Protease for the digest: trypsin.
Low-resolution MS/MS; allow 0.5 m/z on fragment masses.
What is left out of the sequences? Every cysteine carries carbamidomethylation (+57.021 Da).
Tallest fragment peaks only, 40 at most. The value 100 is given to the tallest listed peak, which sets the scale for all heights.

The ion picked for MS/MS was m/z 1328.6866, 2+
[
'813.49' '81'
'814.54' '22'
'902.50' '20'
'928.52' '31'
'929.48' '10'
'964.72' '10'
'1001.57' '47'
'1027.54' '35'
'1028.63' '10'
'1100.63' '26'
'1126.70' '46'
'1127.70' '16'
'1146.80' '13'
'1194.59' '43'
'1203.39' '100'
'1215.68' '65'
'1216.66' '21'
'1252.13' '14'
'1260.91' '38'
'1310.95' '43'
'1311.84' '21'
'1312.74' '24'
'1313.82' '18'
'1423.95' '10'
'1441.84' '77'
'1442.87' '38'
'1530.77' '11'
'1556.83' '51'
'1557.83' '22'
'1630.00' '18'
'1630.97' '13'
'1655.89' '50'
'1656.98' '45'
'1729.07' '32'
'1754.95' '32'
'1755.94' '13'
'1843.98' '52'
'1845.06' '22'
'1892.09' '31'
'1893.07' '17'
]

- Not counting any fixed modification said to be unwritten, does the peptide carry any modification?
  Yes: a heavy SILAC label on K1 and a heavy SILAC label on R25.

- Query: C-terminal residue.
  R, that is, arginine.

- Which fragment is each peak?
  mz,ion
813.49,y7+
928.52,y8+ +D
1027.54,y9+ +V
1126.70,y10+ +V
1312.74,y12+ +SV
1441.84,y13+ +E
1556.83,y14+ +D
1655.89,y15+ +V
1754.95,y16+ +V
1892.09,y17+ +H
1146.80,y22++
1203.39,y23++ +L
1260.91,y24++ +D
902.50,b9+
1001.57,b10+ +V
1100.63,b11+ +V
1215.68,b12+ +D
1530.77,b15+ +ESV
1630.00,b16+ +V
1729.07,b17+ +V
1843.98,b18+ +D
814.54,y7+ 13C
929.48,y8+ 13C
1028.63,y9+ 13C
1127.70,y10+ 13C
1216.66,b12+ 13C
1313.82,y12+ 13C
1442.87,y13+ 13C
1557.83,y14+ 13C
1630.97,b16+ 13C
1656.98,y15+ 13C
1755.94,y16+ 13C
1845.06,b18+ 13C
1893.07,y17+ 13C

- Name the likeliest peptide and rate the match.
  1. K(+8)DLSNAGAHVVDESVVVDNNIVTSR(+10), 99%

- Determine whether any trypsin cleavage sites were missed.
  Count: 0.

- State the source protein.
  Uncharacterized protein SAV1875 (SAV1875, P0A0K0), residues 130 to 154.

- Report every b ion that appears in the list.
  b9, b10, b11, b12, b15, b16, b17 and b18.